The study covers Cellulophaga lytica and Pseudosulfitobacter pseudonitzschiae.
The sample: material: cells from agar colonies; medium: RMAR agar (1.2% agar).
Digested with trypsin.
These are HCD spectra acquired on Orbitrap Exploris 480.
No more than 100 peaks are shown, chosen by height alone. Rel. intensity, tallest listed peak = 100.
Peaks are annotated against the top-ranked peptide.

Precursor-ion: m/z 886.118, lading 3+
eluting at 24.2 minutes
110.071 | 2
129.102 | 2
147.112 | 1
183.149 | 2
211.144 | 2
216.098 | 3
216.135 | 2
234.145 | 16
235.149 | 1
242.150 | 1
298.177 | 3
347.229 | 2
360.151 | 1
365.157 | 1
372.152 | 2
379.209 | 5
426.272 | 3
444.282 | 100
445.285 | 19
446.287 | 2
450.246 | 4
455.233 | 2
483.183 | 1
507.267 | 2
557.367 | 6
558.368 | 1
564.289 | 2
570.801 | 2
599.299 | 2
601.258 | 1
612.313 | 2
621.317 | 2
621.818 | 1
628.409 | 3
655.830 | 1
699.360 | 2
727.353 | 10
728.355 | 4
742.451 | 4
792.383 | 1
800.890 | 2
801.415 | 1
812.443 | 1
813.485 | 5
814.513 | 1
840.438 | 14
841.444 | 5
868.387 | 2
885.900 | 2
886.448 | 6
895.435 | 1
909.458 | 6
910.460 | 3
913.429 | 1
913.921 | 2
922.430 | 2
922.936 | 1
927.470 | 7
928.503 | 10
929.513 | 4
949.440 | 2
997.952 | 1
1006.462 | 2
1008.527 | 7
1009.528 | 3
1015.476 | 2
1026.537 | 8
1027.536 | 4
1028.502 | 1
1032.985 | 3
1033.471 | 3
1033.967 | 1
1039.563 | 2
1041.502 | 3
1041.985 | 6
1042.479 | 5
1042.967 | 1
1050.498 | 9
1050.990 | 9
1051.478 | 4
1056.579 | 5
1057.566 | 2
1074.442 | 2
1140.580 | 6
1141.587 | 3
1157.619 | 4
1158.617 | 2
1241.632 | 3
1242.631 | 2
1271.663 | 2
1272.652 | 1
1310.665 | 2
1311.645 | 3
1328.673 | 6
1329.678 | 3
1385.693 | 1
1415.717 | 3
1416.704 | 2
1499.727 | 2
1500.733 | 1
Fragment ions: 444.28 [y4], 445.29 [y4 M+1], 234.15 [y2], 840.44 [b8], 727.35 [b7], 928.50 [y9], 1050.50 [b21++], 1026.54 [b10], 927.47 [b9], 1008.53 [b10-H2O], 909.46 [b9-H2O], 1041.99 [b21-NH3++], 557.37 [y5], 1140.58 [b11], 1328.67 [b13], 813.49 [y8], 1056.58 [y10], 379.21 [b3], 841.44 [b8 M+1], 1042.48 [b21-NH3++ M+1], 450.25 [b4], 742.45 [y7], 1027.54 [b10 M+1], 1157.62 [y11], 929.51 [y9 M+1], 728.36 [b7 M+1], 1329.68 [b13 M+1], 1009.53 [b10-H2O M+1], 1141.59 [b11 M+1], 298.18 [internal-PIS], 216.10 [internal-NT], 910.46 [b9-H2O M+1], 1415.72 [y14], 628.41 [y6], 426.27 [y4-H2O], 1241.63 [b12], 1311.65 [b13-NH3], 183.15 [internal-IP-CO], 455.23 [b9-H2O++], 347.23 [y3], 372.15 [internal-DANA], 216.14 [y2-H2O], 211.14 [internal-IP], 800.89 [b16++], 699.36 [y14-H2O++], 1158.62 [y11 M+1], 446.29 [y4 M+2], 564.29 [b6], 507.27 [b5], 1499.73 [b15], 949.44 [b19-NH3++], 612.31 [b12-H2O++], 922.43 [b18++], 1006.46 [b20-NH3++], 110.07 [imm(H)], 1271.66 [y12], 621.32 [b12++], 570.80 [b11++], 1310.67 [b13-H2O], 1242.63 [b12 M+1], 129.10 [y1-H2O], 235.15 [y2 M+1], 558.37 [y5 M+1], 812.44 [a8], 1385.69 [b14], 1500.73 [b15 M+1], 655.83 [b13-H2O++], 913.43 [b18-H2O++], 242.15 [b2], 147.11 [y1], 922.94 [b18++ M+1], 360.15 [internal-NTSG], 621.82 [b12++ M+1], 792.38 [b16-NH3++]
Call: IQHAGGYISVNTSGNTQDANAIPISK, probability 99%
Formula: C113H182N34O40 | Calculated mass: 2655.3253 Da | Intensity explained: 87% | Bond coverage: 24 of 25 | Protein match: Ferredoxin (Celly_1408, F0RHX1) | Location: 123-148 | Precursor neutral mass: 2655.332 Da